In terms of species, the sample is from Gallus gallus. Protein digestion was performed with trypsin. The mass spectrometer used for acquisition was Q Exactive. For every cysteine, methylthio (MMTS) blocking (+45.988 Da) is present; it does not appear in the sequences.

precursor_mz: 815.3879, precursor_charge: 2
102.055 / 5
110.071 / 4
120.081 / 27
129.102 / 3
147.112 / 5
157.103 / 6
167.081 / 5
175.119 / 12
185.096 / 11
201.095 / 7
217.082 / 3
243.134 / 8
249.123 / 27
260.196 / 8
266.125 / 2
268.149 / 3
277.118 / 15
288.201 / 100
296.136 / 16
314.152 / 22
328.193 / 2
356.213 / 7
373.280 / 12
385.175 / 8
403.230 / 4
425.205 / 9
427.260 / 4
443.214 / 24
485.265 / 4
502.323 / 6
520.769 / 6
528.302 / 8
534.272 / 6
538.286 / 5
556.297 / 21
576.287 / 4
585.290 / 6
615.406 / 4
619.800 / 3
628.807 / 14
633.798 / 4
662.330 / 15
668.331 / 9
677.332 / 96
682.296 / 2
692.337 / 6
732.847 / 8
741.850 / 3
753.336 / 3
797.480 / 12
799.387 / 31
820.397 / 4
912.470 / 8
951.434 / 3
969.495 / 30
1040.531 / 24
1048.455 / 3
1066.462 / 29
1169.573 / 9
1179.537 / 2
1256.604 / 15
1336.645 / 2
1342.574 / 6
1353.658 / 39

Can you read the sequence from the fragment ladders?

The neutral mass of the precursor (m/z 815.3879, 2+) is 1628.761 Da.

y ladder (C-terminus first), start = water + proton (19.018):
y1 175.119: +156.101 = R
y2 288.201: +113.082 = L/I
y3 403.230: +115.029 = D
y4 534.272: +131.042 = M
y5 662.330: +128.058 = Q
y6 799.387: +137.057 = H
y7 912.470: +113.083 = L/I
y8 969.495: +57.025 = G
y9 1040.531: +71.036 = A
y10 1169.573: +129.042 = E
y11 1256.604: +87.031 = S
y12 1353.658: +97.054 = P
MH+ minus the last y ion: 276.11 = a gap, perhaps E + F

b series | from N-terminus | start H+ (1.007):
b2 277.118: +276.111 = a gap, perhaps E + F
b(n) 1342.574: +1065.456 = an unresolved gap
Difference between MH+ less water and the last b ion: 269.18 = a gap, perhaps L/I + R

That gives (276.111 Da)PSEAGLHQMDLR; these steps do not settle the rest. Read L as L or I.

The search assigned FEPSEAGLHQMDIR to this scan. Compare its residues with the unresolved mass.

Gap 276.111 -> FE (276.111)
Total: 1628.762 Da calculated, 1628.761 Da from the precursor.

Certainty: very strong, 99%
Fragment ions:
* 102.055 = E immonium
* 110.071 = H immonium
* 120.081 = F immonium
* 175.119 = y1
* 217.082 = int(SE)
* 249.123 = a2
* 266.125 = int(HQ)
* 277.118 = b2
* 288.201 = y2
* 403.230 = y3
* 520.769 = y9++
* 534.272 = y4
* 576.287 = y10-H2O++
* 585.290 = y10++
* 619.800 = y11-H2O++
* 628.807 = y11++
* 662.330 = y5
* 668.331 = y12-H2O++
* 677.332 = y12++
* 732.847 = y13-H2O++
* 741.850 = y13++
* 799.387 = y6
* 912.470 = y7
* 969.495 = y8
* 1040.531 = y9
* 1169.573 = y10
* 1256.604 = y11
* 1342.574 = b12
* 1353.658 = y12